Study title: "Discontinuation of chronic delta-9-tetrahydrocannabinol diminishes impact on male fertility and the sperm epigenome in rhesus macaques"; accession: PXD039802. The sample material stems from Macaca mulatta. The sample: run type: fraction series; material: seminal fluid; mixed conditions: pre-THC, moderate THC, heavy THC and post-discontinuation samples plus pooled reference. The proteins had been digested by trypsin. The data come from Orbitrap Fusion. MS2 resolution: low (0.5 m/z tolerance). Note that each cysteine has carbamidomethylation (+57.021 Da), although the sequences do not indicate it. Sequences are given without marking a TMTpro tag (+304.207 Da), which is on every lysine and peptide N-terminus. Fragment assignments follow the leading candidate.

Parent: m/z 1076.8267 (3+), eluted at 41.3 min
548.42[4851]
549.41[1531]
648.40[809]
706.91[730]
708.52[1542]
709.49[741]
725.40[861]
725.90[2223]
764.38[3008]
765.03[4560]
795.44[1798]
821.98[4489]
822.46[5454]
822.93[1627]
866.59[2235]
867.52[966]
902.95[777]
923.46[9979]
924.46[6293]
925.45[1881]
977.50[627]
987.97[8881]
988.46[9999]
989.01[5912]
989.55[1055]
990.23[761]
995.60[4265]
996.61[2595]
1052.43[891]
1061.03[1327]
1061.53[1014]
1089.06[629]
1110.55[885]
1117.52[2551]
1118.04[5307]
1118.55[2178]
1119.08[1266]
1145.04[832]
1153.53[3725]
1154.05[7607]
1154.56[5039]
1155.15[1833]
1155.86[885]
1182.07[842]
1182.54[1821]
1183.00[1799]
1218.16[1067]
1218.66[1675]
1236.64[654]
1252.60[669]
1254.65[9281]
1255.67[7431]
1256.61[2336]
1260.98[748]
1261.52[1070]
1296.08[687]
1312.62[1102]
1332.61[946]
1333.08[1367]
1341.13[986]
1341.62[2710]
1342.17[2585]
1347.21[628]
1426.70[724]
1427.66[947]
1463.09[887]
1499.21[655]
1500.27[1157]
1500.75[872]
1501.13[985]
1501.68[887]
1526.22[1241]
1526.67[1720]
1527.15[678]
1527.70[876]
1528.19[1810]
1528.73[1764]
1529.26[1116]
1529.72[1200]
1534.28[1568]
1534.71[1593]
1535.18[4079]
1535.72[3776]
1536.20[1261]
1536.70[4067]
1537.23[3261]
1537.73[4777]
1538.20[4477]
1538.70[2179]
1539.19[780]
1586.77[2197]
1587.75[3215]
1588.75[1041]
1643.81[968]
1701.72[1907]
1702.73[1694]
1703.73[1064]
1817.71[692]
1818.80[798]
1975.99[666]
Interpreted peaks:
| m/z | ion |
|---|---|
| 548.42 | y2 |
| 708.52 | y3 |
| 795.44 | y4 |
| 866.59 | y5 |
| 995.60 | y6 |
| 1110.55 | y7 |
| 1254.65 | y9 |
| 1426.70 | y11 |
| 1586.77 | y12 |
| 1701.72 | y13 |
| 1153.53 | y16++ |
| 648.40 | b3 |
| 923.46 | b5 |
| 706.91 | b7++ |
| 764.38 | b8++ |
| 821.98 | b9++ |
| 987.97 | b12++ |
| 1117.52 | b15++ |
| 1182.07 | b16++ |
| 1261.52 | b18++ |
| 1341.13 | b19++ |
| 977.50 | y6-H2O |
| 1236.64 | y9-H2O |
| 549.41 | y2 13C |
| 709.49 | y3 13C |
| 867.52 | y5 13C |
| 924.46 | b5 13C |
| 996.61 | y6 13C |
| 1255.67 | y9 13C |
| 1702.73 | y13 13C |
Possible peptides: {"SQQCDGKDDCGDGSDEASCPK": "99%"}
Modifications: only the fixed ones
Chemical formula: C109[13C]21H209N31[15N]6O51S3
Calculated mass: 3227.4587 Da
Precursor mass error: -0.1 ppm
Explained intensity: 39%
Cleavages seen: 13 of 20
Observed mass: 3227.458 Da